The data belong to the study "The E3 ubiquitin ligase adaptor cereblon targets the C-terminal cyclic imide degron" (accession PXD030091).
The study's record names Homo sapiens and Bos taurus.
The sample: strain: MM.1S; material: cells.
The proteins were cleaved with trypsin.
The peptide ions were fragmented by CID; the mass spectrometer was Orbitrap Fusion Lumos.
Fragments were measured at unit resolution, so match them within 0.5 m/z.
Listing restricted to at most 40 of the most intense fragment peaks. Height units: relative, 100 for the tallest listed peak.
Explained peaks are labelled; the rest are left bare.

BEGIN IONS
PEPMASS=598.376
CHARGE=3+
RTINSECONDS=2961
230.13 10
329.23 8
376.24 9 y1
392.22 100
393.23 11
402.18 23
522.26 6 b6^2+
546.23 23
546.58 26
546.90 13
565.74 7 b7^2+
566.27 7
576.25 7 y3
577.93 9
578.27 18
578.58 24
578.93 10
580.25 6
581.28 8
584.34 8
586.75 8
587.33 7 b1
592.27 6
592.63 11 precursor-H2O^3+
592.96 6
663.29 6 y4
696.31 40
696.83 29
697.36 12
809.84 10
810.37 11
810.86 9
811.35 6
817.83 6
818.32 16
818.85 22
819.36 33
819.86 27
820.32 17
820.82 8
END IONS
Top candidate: (tmt)-K(tmt)LAGTNSSSLK(tmt) (90%)
Modifications: a TMT 6/10/11-plex tag on the N-terminus, a TMT 6/10/11-plex tag on K1 and a TMT 6/10/11-plex tag on K11 | Formula: C70[13C]12H144N17[15N]3O23 | Share of listed intensity explained: 8% | Cleavages seen: 5 of 10 | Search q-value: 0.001 | Protein: G protein-regulated inducer of neurite outgrowth 3 (GPRIN3, Q6ZVF9) | Protein positions: 454-464 | Protein's organism: Homo sapiens | Stretches of unproven order: L2-N6, S9-L10